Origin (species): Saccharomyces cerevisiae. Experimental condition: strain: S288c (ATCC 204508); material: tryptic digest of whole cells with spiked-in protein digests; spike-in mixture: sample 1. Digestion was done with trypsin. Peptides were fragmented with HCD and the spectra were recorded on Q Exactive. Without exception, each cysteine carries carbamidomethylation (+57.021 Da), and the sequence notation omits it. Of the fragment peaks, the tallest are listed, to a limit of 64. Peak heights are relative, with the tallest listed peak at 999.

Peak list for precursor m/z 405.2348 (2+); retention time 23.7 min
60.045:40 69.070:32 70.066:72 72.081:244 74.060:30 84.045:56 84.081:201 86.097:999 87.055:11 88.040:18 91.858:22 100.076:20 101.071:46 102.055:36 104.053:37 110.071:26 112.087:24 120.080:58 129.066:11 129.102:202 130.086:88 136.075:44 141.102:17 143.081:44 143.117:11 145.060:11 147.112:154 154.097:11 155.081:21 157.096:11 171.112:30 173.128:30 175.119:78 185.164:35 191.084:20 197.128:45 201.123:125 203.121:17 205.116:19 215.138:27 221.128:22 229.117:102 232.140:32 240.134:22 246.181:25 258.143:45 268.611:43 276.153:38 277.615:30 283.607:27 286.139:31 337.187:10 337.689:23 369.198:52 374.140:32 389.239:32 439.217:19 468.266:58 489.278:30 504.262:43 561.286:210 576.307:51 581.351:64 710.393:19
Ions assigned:
y1 +R: 175.119
y3 +GH: 369.198
y4 +V: 468.266
y5 +I: 581.351
y6 +E: 710.393
b2 +VE: 229.117
a2: 201.123
int(VG-CO): 129.102
int(VG): 157.096
V immonium: 72.081
E-H2O immonium: 84.045
L/I immonium: 86.097
E immonium: 102.055
H immonium: 110.071
R-NH3 immonium: 112.087
Possible sequences:
* VEIVGHR [99%]
Modifications: none | Elemental formula: C35H60N12O10 | Theoretical neutral mass: 808.4555 Da | Bonds covered: 5 of 6 | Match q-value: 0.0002 | Taxon: Saccharomyces cerevisiae | Precursor neutral mass: 808.455 Da | Order not shown by the fragments: G5-H6